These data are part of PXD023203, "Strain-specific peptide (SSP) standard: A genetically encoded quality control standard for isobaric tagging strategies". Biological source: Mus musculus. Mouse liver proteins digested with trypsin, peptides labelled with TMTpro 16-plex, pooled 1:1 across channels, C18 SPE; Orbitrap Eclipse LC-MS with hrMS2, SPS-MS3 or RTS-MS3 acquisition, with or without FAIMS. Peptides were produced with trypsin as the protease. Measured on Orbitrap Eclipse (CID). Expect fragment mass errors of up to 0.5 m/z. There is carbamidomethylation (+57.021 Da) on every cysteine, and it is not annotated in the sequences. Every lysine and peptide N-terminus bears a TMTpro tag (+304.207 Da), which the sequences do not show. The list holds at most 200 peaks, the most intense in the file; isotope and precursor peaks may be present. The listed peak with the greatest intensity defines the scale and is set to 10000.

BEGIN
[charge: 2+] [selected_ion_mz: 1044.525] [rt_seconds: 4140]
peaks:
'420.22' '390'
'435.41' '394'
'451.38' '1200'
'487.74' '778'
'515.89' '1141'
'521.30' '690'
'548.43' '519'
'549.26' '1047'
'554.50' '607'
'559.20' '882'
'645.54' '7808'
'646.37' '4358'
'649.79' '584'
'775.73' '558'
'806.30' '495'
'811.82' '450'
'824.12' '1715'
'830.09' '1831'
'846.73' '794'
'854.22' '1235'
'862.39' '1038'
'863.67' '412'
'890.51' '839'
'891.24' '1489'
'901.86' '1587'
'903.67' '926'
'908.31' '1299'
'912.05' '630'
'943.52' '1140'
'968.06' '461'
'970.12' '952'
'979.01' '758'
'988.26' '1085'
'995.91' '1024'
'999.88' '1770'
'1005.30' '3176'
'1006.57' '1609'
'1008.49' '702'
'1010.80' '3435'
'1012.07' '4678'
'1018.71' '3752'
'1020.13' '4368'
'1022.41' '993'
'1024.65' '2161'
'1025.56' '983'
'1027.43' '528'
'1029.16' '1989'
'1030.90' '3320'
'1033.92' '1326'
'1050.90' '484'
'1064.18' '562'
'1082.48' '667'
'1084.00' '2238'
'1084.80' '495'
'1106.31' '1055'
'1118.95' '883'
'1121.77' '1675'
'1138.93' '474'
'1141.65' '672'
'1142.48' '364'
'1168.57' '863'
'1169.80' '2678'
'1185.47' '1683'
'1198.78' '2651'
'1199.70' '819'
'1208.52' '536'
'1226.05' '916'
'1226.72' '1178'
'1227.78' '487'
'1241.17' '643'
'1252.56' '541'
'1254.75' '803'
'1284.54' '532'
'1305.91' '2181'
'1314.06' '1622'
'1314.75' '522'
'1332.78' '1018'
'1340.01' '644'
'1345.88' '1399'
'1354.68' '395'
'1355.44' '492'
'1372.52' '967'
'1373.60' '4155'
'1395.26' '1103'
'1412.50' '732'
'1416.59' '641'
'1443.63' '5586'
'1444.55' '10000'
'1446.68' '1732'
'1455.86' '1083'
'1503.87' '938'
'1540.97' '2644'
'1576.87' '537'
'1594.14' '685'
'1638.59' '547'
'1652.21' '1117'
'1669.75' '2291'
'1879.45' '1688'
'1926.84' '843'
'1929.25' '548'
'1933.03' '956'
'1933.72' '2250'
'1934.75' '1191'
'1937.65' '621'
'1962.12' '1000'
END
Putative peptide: DEPEDDGYFAPPK
Certainty: 99%
Modifications: only the fixed ones
Chemical formula: C82[13C]14H140N16[15N]4O31
Intensity explained: 21%
Bonds covered: 10 of 12
Protein: DNA topoisomerase 1 (Top1, Q04750)
Position in protein: 120-132
Observed mass: 2087.035 Da
Residues whose order the peaks leave open: P3-E4, G7-Y8
Peak assignments:
* 420.22 = b1
* 451.38 = y1
* 521.30 = a2
* 548.43 = y2
* 549.26 = b2
* 645.54 = y3
* 775.73 = b4
* 846.73 = y5-NH3
* 862.39 = a5
* 863.67 = y5
* 890.51 = b5
* 1005.30 = b6
* 1198.78 = y8
* 1199.70 = y8 M+1
* 1354.68 = b9-H2O
* 1372.52 = b9
* 1443.63 = b10
* 1540.97 = b11